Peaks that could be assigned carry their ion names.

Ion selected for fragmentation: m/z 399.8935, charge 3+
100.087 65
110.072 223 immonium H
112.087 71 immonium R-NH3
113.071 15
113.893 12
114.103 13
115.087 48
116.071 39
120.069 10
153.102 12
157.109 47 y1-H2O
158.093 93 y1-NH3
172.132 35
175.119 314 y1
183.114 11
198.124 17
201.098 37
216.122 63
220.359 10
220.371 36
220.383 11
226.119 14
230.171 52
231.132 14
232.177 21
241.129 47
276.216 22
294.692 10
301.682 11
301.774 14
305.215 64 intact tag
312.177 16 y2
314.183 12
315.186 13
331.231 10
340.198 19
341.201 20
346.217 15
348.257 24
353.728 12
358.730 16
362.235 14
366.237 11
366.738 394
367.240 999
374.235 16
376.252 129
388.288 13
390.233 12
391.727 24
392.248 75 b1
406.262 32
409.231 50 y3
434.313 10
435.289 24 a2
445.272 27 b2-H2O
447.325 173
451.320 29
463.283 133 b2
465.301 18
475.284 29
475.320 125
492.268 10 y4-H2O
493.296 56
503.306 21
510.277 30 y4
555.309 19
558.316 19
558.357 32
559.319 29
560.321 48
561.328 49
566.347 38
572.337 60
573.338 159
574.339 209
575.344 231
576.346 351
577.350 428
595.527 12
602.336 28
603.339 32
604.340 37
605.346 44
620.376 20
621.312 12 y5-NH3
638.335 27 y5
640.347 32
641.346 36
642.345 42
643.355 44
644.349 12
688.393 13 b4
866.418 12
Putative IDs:
1) [+304.2071]-SAPQTPHR - 99%
Molecular formula: C45[13C]7H85N15[15N]2O15
Monoisotopic mass: 1196.6587 Da
Precursor error: +0.0 ppm
Cleavages seen: 7 of 7
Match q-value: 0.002
Order not fixed by the main ion series: none

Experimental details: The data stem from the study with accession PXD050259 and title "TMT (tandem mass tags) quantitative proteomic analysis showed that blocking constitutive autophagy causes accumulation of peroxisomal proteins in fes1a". Taxon: Arabidopsis thaliana. Digest: trypsin. The spectra come from Q Exactive HF, and fragmentation was by HCD.